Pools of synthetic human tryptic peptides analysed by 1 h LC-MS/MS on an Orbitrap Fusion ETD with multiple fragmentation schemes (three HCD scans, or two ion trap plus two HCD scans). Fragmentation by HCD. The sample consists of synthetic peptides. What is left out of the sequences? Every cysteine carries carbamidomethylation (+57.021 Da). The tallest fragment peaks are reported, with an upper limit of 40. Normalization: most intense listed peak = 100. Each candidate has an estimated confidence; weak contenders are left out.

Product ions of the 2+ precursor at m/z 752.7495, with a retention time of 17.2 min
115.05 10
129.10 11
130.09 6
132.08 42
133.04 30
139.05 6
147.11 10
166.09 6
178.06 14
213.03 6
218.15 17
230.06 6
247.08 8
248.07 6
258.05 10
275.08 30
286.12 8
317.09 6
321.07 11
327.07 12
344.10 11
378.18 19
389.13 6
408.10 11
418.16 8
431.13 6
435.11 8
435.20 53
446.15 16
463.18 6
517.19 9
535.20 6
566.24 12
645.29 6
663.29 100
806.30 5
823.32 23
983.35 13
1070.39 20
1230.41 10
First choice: NCCSCCPMGCAK, confident
PTMs: only the fixed ones; Formula: C53H89N19O20S6; Matched intensity: 76%; Cleavages seen: 10 of 11
Matched peaks:
663.29: y6
435.20: y4
275.08: b2
133.04: imm C(cam)
823.32: y7
1070.39: y9
378.18: y3
218.15: y2
446.15: internal-CPMG
983.35: y8
566.24: y5
129.10: y1-H2O
321.07: internal-CC
408.10: internal-CCS
147.11: y1
258.05: b2-NH3
1230.41: y10
517.19: internal-PMGCA
435.11: b3
247.08: a2
286.12: internal-PMG
230.06: internal-CS-H2O
248.07: internal-CS
389.13: internal-CPM
130.09: y1-NH3
806.30: y7-NH3